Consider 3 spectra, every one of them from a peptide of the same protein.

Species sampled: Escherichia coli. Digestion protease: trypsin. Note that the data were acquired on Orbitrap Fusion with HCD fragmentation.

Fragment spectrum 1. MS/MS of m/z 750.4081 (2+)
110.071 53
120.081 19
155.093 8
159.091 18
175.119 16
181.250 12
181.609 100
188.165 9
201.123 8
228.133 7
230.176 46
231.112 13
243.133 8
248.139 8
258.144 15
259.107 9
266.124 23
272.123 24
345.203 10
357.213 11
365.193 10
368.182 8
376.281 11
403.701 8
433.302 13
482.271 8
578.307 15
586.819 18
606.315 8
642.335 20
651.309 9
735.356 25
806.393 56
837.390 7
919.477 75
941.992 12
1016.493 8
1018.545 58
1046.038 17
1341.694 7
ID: [+229.1629]-DFNEALVHQVV (99%)
Fragment annotation:
110.071	imm(H)
120.081	imm(F)
228.133	QV internal
266.124	HQ internal
345.203	b(1)+
365.193	VHQ internal
482.271	y(4)+
578.307	b(8)++
606.315	b(3)+
642.335	b(9)++
735.356	b(4)+
806.393	b(5)+
919.477	b(6)+
1018.545	b(7)+

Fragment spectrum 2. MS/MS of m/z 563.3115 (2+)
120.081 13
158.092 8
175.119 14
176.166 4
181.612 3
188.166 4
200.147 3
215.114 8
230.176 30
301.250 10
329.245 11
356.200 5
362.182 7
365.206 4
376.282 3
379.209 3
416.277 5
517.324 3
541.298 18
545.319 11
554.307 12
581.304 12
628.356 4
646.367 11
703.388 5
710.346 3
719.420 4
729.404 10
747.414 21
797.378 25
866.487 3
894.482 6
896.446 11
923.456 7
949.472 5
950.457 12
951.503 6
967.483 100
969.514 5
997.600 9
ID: [+229.1629]-VSETTFGR (99%)
Fragment annotation:
120.081	imm(F)
158.092	y(1)-NH3+
175.119	y(1)+
215.114	y(2)-NH3+
301.250	a(1)+
329.245	b(1)+
362.182	y(3)-NH3+
379.209	y(3)+
416.277	b(2)+
517.324	a(3)+
545.319	b(3)+
554.307	parent-H2O++
581.304	y(5)+
628.356	b(4)-H2O+
646.367	b(4)+
710.346	y(6)+
719.420	a(5)+
729.404	b(5)-H2O+
747.414	b(5)+
797.378	y(7)+
866.487	a(6)+
894.482	b(6)+
951.503	b(7)+

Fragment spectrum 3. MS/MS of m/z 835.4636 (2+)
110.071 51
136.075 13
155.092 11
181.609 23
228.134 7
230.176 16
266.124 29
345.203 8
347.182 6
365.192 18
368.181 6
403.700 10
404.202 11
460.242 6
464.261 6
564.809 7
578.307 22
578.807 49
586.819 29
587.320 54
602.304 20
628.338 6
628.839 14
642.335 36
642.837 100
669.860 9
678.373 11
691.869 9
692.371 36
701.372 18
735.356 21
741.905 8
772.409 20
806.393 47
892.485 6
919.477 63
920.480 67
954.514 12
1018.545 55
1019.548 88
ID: [+229.1629]-DFNEALVHQVVVA (99%)
Fragment annotation:
110.071	imm(H)
345.203	b(1)+
365.192	VHQ internal
464.261	VHQV internal
578.307	b(8)++
642.335	b(9)++
691.869	b(10)++
735.356	b(4)+
806.393	b(5)+
919.477	b(6)+
920.480	b(6)+ 13C
1018.545	b(7)+

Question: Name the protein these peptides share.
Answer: Large ribosomal subunit protein uL4 (rplD, P60725).

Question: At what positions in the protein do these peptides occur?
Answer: VSETTFGR (14-21), DFNEALVHQVV (22-32), DFNEALVHQVVVA (22-34).

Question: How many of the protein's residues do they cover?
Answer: Out of 201 residues, 21; that is 10%.